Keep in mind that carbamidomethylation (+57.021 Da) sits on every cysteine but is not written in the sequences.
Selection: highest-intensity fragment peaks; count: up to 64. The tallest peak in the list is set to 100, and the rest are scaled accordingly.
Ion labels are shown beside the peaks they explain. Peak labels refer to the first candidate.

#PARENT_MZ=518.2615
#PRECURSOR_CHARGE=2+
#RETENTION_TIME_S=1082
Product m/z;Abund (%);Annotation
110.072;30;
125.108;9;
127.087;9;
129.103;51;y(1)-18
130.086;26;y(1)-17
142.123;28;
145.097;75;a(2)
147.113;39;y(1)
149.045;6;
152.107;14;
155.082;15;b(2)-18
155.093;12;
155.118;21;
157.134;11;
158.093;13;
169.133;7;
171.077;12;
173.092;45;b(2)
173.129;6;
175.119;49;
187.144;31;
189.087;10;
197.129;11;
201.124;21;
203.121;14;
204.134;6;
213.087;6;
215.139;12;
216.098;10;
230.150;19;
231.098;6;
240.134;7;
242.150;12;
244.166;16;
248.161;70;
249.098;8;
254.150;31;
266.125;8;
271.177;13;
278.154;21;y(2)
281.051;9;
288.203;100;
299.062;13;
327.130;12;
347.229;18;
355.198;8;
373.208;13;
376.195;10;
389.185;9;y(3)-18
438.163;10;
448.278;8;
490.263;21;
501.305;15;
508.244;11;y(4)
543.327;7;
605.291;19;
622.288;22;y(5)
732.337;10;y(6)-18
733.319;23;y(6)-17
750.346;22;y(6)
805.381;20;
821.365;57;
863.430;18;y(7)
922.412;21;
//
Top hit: TAIQNTEMK (confidence 99%)
PTMs: none
Formula: C42H74N12O16S
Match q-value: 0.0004
Source protein: Utrophin (Utrn, E9Q6R7)
Position in protein: 708-716
Taxon: Mus musculus
Residues whose order the peaks leave open: T1-A2, T6-E7

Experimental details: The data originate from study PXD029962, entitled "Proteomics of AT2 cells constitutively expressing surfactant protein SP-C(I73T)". Species of origin: Mus musculus. Conditions of this sample: strain: C57BL/6J; material: isolated lung alveolar type 2 cells; genotype: wild type (WT/CreERT). Digest: trypsin. Instrument and fragmentation method: Q Exactive HF, HCD.